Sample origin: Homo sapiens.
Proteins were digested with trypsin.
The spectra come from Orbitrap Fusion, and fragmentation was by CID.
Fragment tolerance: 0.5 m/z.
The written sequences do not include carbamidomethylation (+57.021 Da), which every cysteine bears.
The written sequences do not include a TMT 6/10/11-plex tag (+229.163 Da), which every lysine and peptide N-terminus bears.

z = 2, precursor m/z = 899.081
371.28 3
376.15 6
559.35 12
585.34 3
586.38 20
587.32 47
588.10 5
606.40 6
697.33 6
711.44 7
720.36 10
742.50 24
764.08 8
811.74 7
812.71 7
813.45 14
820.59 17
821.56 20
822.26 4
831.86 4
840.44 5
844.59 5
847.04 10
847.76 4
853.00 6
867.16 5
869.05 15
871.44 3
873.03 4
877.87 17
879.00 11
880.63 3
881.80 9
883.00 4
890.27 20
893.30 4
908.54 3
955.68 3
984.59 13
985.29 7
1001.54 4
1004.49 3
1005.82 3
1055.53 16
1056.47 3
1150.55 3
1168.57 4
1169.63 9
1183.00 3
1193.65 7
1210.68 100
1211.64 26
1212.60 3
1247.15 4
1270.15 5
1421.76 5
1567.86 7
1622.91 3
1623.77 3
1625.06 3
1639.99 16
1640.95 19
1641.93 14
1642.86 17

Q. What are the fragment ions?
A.
m/z 1210.68: y8
m/z 587.32: b1
m/z 742.50: y4
m/z 890.27: p-H2O++
m/z 586.38: y3
m/z 1055.53: b5
m/z 813.45: b3
m/z 984.59: y6
m/z 559.35: a1
m/z 711.44: b8++
m/z 376.15: y1
m/z 1421.76: b8
m/z 1056.47: b5 M+1
m/z 871.44: y5
m/z 908.54: b4-H2O

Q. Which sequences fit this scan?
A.
* KPELERPIK - 99%

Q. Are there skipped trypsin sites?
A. No.

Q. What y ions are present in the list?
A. y1, y3, y4, y5, y6 and y8.

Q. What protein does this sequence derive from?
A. Large neutral amino acids transporter small subunit 1 (SLC7A5, Q01650), residues 422 to 430.